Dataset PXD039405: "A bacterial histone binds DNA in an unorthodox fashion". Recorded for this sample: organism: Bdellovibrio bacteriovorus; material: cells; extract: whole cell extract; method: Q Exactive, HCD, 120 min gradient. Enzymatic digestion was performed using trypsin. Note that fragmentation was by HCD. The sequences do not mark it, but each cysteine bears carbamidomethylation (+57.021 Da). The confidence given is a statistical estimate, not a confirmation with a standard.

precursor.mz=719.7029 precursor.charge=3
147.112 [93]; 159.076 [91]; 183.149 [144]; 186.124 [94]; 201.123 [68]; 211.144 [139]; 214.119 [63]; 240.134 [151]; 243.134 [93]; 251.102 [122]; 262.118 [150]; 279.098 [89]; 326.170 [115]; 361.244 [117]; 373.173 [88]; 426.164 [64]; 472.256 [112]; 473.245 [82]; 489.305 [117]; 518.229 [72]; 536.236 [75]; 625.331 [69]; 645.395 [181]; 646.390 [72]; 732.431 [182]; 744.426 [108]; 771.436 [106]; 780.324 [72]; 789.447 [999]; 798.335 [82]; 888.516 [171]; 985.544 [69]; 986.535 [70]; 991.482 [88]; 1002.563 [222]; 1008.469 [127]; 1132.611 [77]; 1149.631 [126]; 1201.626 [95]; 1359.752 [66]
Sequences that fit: {"GTVDYFDPLFNVGSGVQTIK": "firm"}
Chemical formula: C99H149N23O31
Error: +3.7 ppm
Share of listed intensity explained: 87%
Bond coverage: 13 of 19
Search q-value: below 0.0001
From protein: peptidylprolyl isomerase (B9G79_00070, A0A1Z3N3M0)
Taxon: Bdellovibrio bacteriovorus
Measured neutral mass: 2156.087 Da
Labelled peaks: 789.447: y8, 1002.563: y10, 732.431: y7, 645.395: y6, 888.516: y9, 240.134: b3-H2O, 262.118: internal FN, 183.149: internal PL-CO, 211.144: internal PL, 1008.469: b9, 1149.631: y11, 251.102: internal DY-CO, 361.244: y3, 489.305: y4, 326.170: internal DPL, 472.256: internal PLFN, 771.436: y8-H2O, 186.124: internal NV-CO, 147.112: y1, 159.076: b2, 279.098: internal DY, 373.173: b4, 798.335: b7, 1132.611: y11-NH3, 536.236: b5, 518.229: b5-H2O, 780.324: b7-H2O, 985.544: y10-NH3, 201.123: internal TV, 1359.752: y13, 426.164: internal DYF, 214.119: internal NV